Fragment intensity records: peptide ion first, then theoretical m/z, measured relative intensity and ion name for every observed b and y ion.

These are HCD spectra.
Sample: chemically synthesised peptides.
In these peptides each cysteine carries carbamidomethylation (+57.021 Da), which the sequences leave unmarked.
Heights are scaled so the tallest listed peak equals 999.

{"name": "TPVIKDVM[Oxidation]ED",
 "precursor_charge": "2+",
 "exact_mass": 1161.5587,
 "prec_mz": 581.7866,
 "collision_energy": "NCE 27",
 "ions": [[134.045,61,"y1"],[199.108,340,"b2"],[263.087,203,"y2"],[270.181,8,"b5²⁺"],[298.176,311,"b3"],[377.229,10,"b7²⁺"],[410.123,127,"y3"],[411.260,132,"b4"],[450.747,205,"b8²⁺"],[482.736,71,"y8²⁺"],[509.191,25,"y4"],[515.268,375,"b9²⁺"],[531.263,999,"y9²⁺"],[539.355,22,"b5"],[624.218,27,"y5"],[654.382,48,"b6"],[752.313,323,"y6"],[753.451,99,"b7"],[865.397,460,"y7"],[900.486,297,"b8"],[964.466,417,"y8"],[1029.529,17,"b9"],[1061.518,62,"y9"]]}

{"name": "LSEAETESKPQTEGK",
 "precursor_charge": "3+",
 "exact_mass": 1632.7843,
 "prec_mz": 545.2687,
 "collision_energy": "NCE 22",
 "ions": [[201.123,342,"b2"],[204.134,26,"y2"],[330.166,55,"b3"],[330.172,55,"y6²⁺"],[401.203,44,"b4"],[437.735,54,"y8²⁺"],[502.256,61,"y9²⁺"],[530.246,59,"b5"],[552.780,249,"y10²⁺"],[617.302,255,"y11²⁺"],[631.293,20,"b6"],[652.820,338,"y12²⁺"],[659.336,57,"y6"],[717.341,999,"y13²⁺"],[760.857,846,"y14²⁺"]]}

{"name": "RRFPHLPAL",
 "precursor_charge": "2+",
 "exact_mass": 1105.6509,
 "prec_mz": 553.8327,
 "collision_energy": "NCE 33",
 "ions": [[132.102,184,"y1"],[203.139,75,"y2"],[300.192,999,"y3"],[347.698,519,"b5²⁺"],[404.240,647,"b6²⁺"],[413.276,89,"y4"],[452.767,181,"b7²⁺"],[460.278,152,"b3"],[488.285,157,"b8²⁺"],[694.390,122,"b5"],[807.474,184,"b6"]]}

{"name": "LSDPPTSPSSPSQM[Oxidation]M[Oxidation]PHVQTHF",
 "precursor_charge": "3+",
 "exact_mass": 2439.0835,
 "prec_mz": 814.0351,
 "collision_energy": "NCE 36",
 "ions": [[166.086,50,"y1"],[201.123,121,"b2"],[303.145,828,"y2"],[316.150,190,"b3"],[384.693,113,"y6²⁺"],[404.193,320,"y3"],[413.203,108,"b4"],[433.219,215,"y7²⁺"],[532.251,426,"y4"],[611.304,122,"b6"],[631.320,336,"y5"],[698.336,420,"b7"],[736.326,369,"y12²⁺"],[768.379,242,"y6"],[779.842,115,"y13²⁺"],[865.432,999,"y7"],[871.885,345,"y15²⁺"],[1012.467,155,"y8"]]}

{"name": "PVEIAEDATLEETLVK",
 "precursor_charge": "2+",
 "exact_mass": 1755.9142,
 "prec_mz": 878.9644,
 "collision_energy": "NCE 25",
 "ions": [[147.113,109,"y1"],[197.128,454,"b2"],[246.181,101,"y2"],[326.171,999,"b3"],[359.265,64,"y3"],[439.255,673,"b4"],[460.313,136,"y4"],[510.292,458,"b5"],[589.356,117,"y5"],[639.335,312,"b6"],[716.383,12,"y13²⁺"],[718.398,242,"y6"],[754.362,230,"b7"],[780.904,114,"y14²⁺"],[825.399,181,"b8"],[830.438,15,"y15²⁺"],[831.482,213,"y7"],[926.447,107,"b9"],[932.530,346,"y8"],[1003.567,324,"y9"],[1039.531,60,"b10"],[1118.594,500,"y10"],[1168.573,55,"b11"],[1247.637,628,"y11"],[1297.616,41,"b12"],[1318.674,831,"y12"],[1398.663,26,"b13"],[1431.758,283,"y13"],[1560.800,301,"y14"],[1610.816,12,"b15"],[1659.869,23,"y15"]]}

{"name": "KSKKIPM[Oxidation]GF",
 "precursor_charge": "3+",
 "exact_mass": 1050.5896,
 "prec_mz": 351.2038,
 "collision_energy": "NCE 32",
 "ions": [[166.086,999,"y1"],[216.134,193,"b2"],[223.108,344,"y2"],[293.208,69,"b5²⁺"],[341.734,27,"b6²⁺"],[344.229,125,"b3"],[370.143,47,"y3"],[443.763,64,"b8²⁺"],[462.255,29,"y8²⁺"],[467.196,147,"y4"],[472.324,56,"b4"],[585.408,87,"b5"]]}

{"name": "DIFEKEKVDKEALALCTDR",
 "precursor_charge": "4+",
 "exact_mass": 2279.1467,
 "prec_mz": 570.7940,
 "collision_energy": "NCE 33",
 "ions": [[175.119,171,"y1"],[196.100,10,"y3²⁺"],[229.118,175,"b2"],[276.116,123,"y4²⁺"],[290.146,58,"y2"],[332.658,106,"y5²⁺"],[368.176,13,"y6²⁺"],[376.187,51,"b3"],[391.194,375,"y3"],[478.249,10,"b12³⁺"],[495.269,13,"b8²⁺"],[505.229,24,"b4"],[506.936,75,"y13³⁺"],[515.943,10,"b13³⁺"],[539.622,21,"b14³⁺"],[551.224,999,"y4"],[552.782,9,"b9²⁺"],[588.806,26,"y10²⁺"],[592.649,32,"y15³⁺"],[616.830,19,"b10²⁺"],[635.663,18,"y16³⁺"],[664.308,366,"y5"],[684.686,216,"y17³⁺"],[716.870,100,"b12²⁺"],[735.345,258,"y6"],[759.901,36,"y13²⁺"],[762.367,25,"b6"],[773.412,96,"b13²⁺"],[808.930,260,"b14²⁺"],[824.422,14,"y14²⁺"],[848.429,52,"y7"],[865.472,41,"b15²⁺"],[888.470,27,"y15²⁺"],[890.462,17,"b7"],[919.467,40,"y8"],[989.530,12,"b8"],[1048.509,17,"y9"],[1104.557,15,"b9"]]}